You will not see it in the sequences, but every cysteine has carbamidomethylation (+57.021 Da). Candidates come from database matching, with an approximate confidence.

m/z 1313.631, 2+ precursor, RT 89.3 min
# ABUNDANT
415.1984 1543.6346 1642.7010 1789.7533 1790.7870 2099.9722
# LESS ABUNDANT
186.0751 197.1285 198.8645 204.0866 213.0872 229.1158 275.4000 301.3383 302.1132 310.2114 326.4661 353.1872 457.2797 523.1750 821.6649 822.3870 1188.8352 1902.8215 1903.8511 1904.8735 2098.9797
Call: LWDLPVLFVCENNGFGMGTTAER [0.90]
Calculated mass: 2625.2356 Da | Explained intensity: 58% | Backbone bonds with an ion: 6 of 22 | Stretches of unproven order: L1-D3, P5-L7, C10-F15, G16-R23
Ion assignments:
- 822.3870: y(8)
- 1543.6346: y(14)
- 1642.7010: y(15) +V
- 1789.7533: y(16) +F
- 2098.9797: y(19) +PVL
- 415.1984: b(3) +LWD
- 197.1285: int. PV
- 302.1132: int. WD
- 310.2114: int. LPV
- 457.2797: int. PVLF
- 2099.9722: y(19) M+1

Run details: Proteolysis was carried out with trypsin. The spectra were recorded with HCD fragmentation.